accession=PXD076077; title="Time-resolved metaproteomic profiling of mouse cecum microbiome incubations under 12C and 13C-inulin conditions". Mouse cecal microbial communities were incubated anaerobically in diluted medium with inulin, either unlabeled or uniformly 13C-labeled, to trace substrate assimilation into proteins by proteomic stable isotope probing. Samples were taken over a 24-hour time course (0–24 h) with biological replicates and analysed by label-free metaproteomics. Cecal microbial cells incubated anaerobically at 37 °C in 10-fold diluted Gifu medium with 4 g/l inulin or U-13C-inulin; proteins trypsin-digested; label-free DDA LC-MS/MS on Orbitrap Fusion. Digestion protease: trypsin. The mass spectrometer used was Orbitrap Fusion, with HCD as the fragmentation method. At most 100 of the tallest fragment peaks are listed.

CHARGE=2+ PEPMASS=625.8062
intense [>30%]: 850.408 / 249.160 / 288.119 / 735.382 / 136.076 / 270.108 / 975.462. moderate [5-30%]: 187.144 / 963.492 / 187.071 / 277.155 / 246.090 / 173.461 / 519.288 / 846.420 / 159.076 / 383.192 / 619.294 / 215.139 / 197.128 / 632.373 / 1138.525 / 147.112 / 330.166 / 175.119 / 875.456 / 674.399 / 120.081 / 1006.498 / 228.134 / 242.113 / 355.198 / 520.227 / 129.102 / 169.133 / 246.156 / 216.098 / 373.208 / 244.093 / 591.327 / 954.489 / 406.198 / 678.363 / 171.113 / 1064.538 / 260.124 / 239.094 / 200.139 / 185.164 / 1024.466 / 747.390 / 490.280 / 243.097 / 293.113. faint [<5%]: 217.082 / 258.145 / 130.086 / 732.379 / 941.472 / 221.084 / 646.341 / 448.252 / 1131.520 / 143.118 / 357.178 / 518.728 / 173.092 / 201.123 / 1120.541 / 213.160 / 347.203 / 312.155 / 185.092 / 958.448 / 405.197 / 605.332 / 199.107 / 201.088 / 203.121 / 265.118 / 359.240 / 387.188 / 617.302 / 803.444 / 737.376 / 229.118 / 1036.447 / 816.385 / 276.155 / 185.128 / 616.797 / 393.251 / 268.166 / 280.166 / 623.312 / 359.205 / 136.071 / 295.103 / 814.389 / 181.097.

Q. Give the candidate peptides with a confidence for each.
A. DATIDGSTMIAR
Estimated probability: 99%

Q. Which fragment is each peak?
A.
- 175.119: y1+
- 246.156: y2+
- 359.240: y3+
- 490.280: y4+
- 591.327: y5+
- 678.363: y6+
- 735.382: y7+
- 850.408: y8+
- 963.492: y9+
- 1064.538: y10+
- 187.071: b2+
- 288.119: b3+
- 270.108: b3-H2O+
- 383.192: b4-H2O+
- 159.076: a2+
- 260.124: a3+
- 616.797: precursor-H2O++
- 312.155: int TID-H2O
- 330.166: int TID
- 387.188: int TIDG
- 617.302: precursor-H2O++ 13C
Probably mixed in: LYENIVDEEK (2+), giving y1+ 147.112, y2+ 276.155, b2+ 277.155, y3+ 405.197, b3+ 406.198, y4+ 520.227, y5+ 619.294, y6+ 732.379, y7+ 846.420, y8+ 975.462, y9+ 1138.525